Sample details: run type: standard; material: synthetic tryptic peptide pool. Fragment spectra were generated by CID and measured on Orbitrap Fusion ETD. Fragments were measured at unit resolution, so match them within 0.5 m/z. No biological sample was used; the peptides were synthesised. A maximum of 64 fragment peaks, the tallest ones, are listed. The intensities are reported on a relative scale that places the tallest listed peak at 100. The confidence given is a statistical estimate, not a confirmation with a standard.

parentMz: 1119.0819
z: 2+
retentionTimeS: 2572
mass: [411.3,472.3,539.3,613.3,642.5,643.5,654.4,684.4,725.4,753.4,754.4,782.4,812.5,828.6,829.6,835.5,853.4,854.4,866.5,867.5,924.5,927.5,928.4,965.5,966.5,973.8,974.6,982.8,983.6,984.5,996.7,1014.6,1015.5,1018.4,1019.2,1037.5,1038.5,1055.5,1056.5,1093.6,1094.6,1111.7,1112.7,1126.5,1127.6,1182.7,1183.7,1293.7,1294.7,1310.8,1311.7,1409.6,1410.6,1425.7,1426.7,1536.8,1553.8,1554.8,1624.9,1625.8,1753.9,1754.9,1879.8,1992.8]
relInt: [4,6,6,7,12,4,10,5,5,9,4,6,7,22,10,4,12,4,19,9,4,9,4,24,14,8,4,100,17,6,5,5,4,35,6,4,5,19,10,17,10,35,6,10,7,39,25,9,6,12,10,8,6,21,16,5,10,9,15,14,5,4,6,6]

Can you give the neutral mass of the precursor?
The expression (m/z − 1.00728) × 2 evaluates to 2236.149 Da.

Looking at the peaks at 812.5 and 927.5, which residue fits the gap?
The gap amounts to 115.0; the matching residue is aspartate (D) at residue mass 115.0.

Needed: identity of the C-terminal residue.
Lysine [K].

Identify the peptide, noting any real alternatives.
MAAPLEAQDQAPGEGEGLLIVK
Match probability: 0.99

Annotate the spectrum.
982.8 -> y19^2+, 1182.7 -> y12, 1111.7 -> y11, 1018.4 -> y20^2+, 1183.7 -> y12 M+1, 828.6 -> y8, 1425.7 -> y14, 1055.5 -> b10, 1093.6 -> y11-H2O, 1426.7 -> y14 M+1, 1624.9 -> y16, 1625.8 -> y16 M+1, 1310.8 -> y13, 642.5 -> y6, 1553.8 -> y15, 829.6 -> y8 M+1, 1056.5 -> b10 M+1, 1126.5 -> b11, 1311.7 -> y13 M+1, 1293.7 -> y13-NH3, 753.4 -> y7-H2O, 1554.8 -> y15 M+1, 927.5 -> b9, 1409.6 -> b14, 1127.6 -> b11 M+1, 812.5 -> b8, 613.3 -> b6, 1294.7 -> y13-NH3 M+1, 1410.6 -> b14 M+1, 472.3 -> y4, 1112.7 -> y11 M+1, 1753.9 -> y17, 1536.8 -> y15-NH3, 1014.6 -> y10, 1038.5 -> b10-NH3, 684.4 -> b7, 643.5 -> y6 M+1, 1037.5 -> b10-H2O, 1754.9 -> y17 M+1, 928.4 -> b9 M+1, 1015.5 -> y10 M+1

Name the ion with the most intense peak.
m/z 982.8 is identified as y19^2+, representing the last 19 residues (PLEAQDQAPGEGEGLLIVK), charge 2+.